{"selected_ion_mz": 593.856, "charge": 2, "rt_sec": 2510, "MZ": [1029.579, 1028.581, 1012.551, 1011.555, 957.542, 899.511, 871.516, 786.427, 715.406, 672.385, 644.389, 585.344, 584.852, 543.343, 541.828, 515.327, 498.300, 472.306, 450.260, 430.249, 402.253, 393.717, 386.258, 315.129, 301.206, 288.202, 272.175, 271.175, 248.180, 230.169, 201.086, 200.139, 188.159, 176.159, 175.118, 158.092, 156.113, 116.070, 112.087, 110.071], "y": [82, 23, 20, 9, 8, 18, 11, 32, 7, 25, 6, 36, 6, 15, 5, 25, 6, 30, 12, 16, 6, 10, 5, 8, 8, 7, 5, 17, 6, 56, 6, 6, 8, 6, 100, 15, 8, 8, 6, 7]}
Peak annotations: y1 +R 175.118, y2 +L 288.202, y4 +NL 515.327, y6 +AE 715.406, b2 +NK(tmt) 472.306, b3 +A 543.343, b4 +E 672.385, b5 +N 786.427, b5^2+ 393.717, b6 +L 899.511, b6^2+ 450.260, y1-NH3 158.092, y2-NH3 271.175, y4-NH3 498.300, a4 644.389, a6 871.516, parent-H2O^2+ 584.852, parent-NH3^2+ 585.344, internal-AE 201.086, internal-AEN 315.129, immonium R-NH3 112.087, tag ion 230.169
Proposed sequence: NK(tmt)AENLLR
Estimated confidence: 0.98
Molecular formula: C48[13C]4H92N15[15N]O15
Matched intensity: 66%
Cleavages seen: 6 of 7
Protein match: Phosphatidylinositol 3-kinase regulatory subunit alpha (Pik3r1, P26450)
Protein positions: 632-639

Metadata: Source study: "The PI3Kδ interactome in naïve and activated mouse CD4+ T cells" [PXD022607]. The analysed material came from Mus musculus. Experimental condition: material: CD4+ T cell blasts; extract: streptavidin affinity purification; mixed: p110δ-AviTag vs control pull-down, unstimulated vs TCR-stimulated. Protein digestion was performed with trypsin. These are HCD spectra acquired on Q Exactive Plus.